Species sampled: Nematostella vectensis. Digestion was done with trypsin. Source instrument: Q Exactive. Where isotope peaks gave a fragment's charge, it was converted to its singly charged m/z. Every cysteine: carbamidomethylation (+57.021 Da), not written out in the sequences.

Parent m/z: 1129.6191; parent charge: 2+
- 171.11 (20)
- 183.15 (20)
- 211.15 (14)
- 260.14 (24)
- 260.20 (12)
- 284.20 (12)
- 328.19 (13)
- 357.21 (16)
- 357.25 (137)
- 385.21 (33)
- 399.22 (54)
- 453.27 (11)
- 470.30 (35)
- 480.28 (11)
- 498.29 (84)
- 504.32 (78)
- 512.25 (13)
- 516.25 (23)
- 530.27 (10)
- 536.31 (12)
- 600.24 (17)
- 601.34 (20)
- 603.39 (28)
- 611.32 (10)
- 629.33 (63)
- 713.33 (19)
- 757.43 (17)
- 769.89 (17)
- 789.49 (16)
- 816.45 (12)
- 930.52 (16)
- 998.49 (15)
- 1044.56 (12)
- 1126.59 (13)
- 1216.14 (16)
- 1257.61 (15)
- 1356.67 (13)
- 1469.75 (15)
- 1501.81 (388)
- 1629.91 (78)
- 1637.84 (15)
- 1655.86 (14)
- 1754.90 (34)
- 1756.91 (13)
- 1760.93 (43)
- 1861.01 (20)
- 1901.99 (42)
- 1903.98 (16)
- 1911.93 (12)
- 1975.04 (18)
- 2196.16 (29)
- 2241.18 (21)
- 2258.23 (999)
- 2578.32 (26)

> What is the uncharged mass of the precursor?
Take the m/z, subtract 1.00728, multiply what remains by 2, and you get 2257.224 Da.

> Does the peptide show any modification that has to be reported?
No modification to report.

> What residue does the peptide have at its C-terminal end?
Lysine, symbol K.

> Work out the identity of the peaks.
  260.20 y2 +IK
  357.25 y3 +P
  504.32 y4 +F
  603.39 y5 +V
  789.49 y7 +SV
  1501.81 y13
  1629.91 y14 +K
  1760.93 y15 +M
  1975.04 y17 +DV
  1044.56 y18^2 +L
  171.11 b2 +GI
  284.20 b3 +L
  399.22 b4 +D
  498.29 b5 +V
  629.33 b6 +M
  757.43 b7 +K
  1257.61 b11
  1356.67 b12 +V
  1469.75 b13 +L
  1655.86 b15 +SV
  1901.99 b17 +VF
  480.28 b5-H2O
  611.32 b6-H2O
  769.89 b14-H2O^2
  1637.84 b15-H2O
  470.30 a5
  601.34 a6
  2258.23 p
  183.15 int. PI-CO
  211.15 int. PI
  260.14 int. MK
  328.19 int. LDV
  600.24 int. PCQDV
  713.33 int. PCQDVL

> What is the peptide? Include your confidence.
#1 GILDVMKPCQDVLSVVFPIK (prob. 99%)

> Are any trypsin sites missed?
Zero.